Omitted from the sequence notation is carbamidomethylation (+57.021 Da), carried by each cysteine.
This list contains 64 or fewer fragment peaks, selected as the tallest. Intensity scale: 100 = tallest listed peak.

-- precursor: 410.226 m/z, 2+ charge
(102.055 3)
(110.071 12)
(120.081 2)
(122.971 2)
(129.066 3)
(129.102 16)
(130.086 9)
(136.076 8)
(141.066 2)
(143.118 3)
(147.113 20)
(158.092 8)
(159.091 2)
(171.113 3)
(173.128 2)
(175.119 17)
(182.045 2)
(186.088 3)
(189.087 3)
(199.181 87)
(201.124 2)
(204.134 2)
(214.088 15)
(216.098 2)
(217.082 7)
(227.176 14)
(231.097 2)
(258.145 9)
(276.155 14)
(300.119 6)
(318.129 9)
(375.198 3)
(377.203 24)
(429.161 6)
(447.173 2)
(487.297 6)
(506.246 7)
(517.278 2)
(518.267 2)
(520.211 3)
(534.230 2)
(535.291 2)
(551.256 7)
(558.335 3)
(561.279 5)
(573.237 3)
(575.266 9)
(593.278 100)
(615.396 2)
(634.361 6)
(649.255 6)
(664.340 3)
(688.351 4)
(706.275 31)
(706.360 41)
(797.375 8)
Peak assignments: {"102.06": "imm. E", "129.10": "y1-H2O", "130.09": "y1-NH3", "147.11": "y1", "173.13": "LS-CO internal", "189.09": "SE-CO internal", "199.18": "a2", "201.12": "LS internal", "217.08": "SE internal", "227.18": "b2", "231.10": "ET internal", "258.15": "y2-H2O", "276.16": "y2", "300.12": "SET-H2O internal", "318.13": "SET internal", "377.20": "y3", "447.17": "SETE internal", "506.25": "y4", "575.27": "y5-H2O", "593.28": "y5", "688.35": "y6-H2O", "706.36": "y6"}
Proposed peptide: LLSETEK
Probability: 0.99
PTMs: none
Chemical formula: C35H62N8O14
Calculated mass: 818.4385 Da
Bonds covered: 6 of 6
Precursor neutral mass: 818.437 Da
Residues whose order the peaks leave open: none

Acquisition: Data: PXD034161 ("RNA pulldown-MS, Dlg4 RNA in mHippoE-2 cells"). This sample is of Mus musculus origin. Experimental condition: strain: mHippoE-2; material: hippocampal cell line lysate; extract: RNA pulldown, streptavidin-agarose, biotin elution. Cleaved with trypsin. The mass spectrometer was Q Exactive HF.